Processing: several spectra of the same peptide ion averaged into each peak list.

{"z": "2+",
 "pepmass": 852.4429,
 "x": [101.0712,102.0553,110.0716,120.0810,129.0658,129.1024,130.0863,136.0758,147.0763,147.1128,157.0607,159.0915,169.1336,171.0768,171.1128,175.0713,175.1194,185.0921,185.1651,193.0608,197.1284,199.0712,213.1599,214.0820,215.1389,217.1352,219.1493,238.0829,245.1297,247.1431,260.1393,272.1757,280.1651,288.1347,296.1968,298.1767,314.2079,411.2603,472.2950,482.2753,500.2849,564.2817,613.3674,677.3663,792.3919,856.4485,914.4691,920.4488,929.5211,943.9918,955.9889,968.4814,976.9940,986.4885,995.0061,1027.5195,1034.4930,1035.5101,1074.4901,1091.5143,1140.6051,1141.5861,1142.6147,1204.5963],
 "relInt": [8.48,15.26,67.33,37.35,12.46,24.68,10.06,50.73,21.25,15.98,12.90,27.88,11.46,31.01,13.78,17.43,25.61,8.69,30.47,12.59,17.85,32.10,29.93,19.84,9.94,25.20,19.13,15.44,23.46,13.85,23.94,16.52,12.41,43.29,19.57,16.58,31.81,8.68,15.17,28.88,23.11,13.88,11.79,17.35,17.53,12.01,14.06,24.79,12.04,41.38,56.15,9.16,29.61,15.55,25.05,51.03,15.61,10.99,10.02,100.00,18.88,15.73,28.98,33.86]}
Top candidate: VITWIGNGADILM(+15.99)ER, probability 99%
Modified residues: oxidation on M13
Chemical formula: C75H122N20O23S
Calculated mass: 1702.8712 Da
Matched intensity: 39%
Cleavages seen: 10 of 14
Residues the ladder does not order: V1-I2, G8-A9, L12-E14
Explained peaks: 102.0553: immonium E, 159.0915: immonium W, 175.1194: y1, 185.1651: a2, 213.1599: b2, 296.1968: b3-H2O, 314.2079: b3, 472.2950: a4, 482.2753: b4-H2O, 500.2849: b4, 564.2817: y4, 613.3674: b5, 677.3663: y5, 792.3919: y6, 856.4485: y8-CH4SO, 920.4488: y8, 1027.5195: b10, 1034.4930: y9, 1035.5101: y9 13C, 1074.4901: y10-NH3, 1091.5143: y10, 1140.6051: b11, 1204.5963: y11

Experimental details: Source species: Escherichia coli. The fragments were produced by HCD.